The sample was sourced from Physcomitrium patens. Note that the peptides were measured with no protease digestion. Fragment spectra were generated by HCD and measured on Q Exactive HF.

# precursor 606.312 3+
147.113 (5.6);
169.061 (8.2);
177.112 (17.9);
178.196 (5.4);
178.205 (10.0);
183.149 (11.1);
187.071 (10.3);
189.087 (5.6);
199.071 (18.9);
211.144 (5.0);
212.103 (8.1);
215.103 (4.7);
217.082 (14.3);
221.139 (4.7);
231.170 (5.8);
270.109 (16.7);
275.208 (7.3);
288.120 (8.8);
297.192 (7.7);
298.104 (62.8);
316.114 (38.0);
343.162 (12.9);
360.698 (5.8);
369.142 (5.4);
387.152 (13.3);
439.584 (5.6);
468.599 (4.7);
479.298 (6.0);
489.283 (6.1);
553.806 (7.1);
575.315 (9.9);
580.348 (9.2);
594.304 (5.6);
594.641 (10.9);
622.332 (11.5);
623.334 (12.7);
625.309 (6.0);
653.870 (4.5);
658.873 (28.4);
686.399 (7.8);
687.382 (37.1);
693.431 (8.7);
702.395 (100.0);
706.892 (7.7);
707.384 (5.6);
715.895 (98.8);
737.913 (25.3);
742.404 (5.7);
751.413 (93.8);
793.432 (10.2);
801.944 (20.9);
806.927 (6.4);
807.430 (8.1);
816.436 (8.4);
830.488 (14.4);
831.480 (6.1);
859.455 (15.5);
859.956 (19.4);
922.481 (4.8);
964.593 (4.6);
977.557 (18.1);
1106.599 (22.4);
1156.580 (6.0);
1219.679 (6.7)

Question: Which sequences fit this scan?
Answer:
#1 (+42.01)-GSEAGGPIEFHITGFKK (confidence 0.99)

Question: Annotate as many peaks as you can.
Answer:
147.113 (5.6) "y1";
169.061 (8.2) "b2-H2O";
177.112 (17.9) "?";
178.196 (5.4) "?";
178.205 (10.0) "?";
183.149 (11.1) "int PI-CO";
187.071 (10.3) "b2";
189.087 (5.6) "int SE-CO";
199.071 (18.9) "int SE-H2O";
211.144 (5.0) "int PI";
212.103 (8.1) "int GGP";
215.103 (4.7) "?";
217.082 (14.3) "int SE";
221.139 (4.7) "?";
231.170 (5.8) "?";
270.109 (16.7) "?";
275.208 (7.3) "y2";
288.120 (8.8) "a3";
297.192 (7.7) "?";
298.104 (62.8) "b3-H2O";
316.114 (38.0) "b3";
343.162 (12.9) "?";
360.698 (5.8) "?";
369.142 (5.4) "b4-H2O";
387.152 (13.3) "b4";
439.584 (5.6) "?";
468.599 (4.7) "?";
479.298 (6.0) "y4";
489.283 (6.1) "y8++";
553.806 (7.1) "y9++";
575.315 (9.9) "?";
580.348 (9.2) "y5";
594.304 (5.6) "?";
594.641 (10.9) "?";
622.332 (11.5) "?";
623.334 (12.7) "?";
625.309 (6.0) "?";
653.870 (4.5) "?";
658.873 (28.4) "y11++";
686.399 (7.8) "?";
687.382 (37.1) "y12++";
693.431 (8.7) "y6";
702.395 (100.0) "?";
706.892 (7.7) "y13-H2O++";
707.384 (5.6) "y13-NH3++";
715.895 (98.8) "y13++";
737.913 (25.3) "?";
742.404 (5.7) "y14-H2O++";
751.413 (93.8) "y14++";
793.432 (10.2) "?";
801.944 (20.9) "?";
806.927 (6.4) "y15-H2O++";
807.430 (8.1) "y15-H2O++ iso1";
816.436 (8.4) "?";
830.488 (14.4) "y7";
831.480 (6.1) "?";
859.455 (15.5) "y16++";
859.956 (19.4) "y16++ iso1";
922.481 (4.8) "?";
964.593 (4.6) "?";
977.557 (18.1) "y8";
1106.599 (22.4) "y9";
1156.580 (6.0) "?";
1219.679 (6.7) "y10"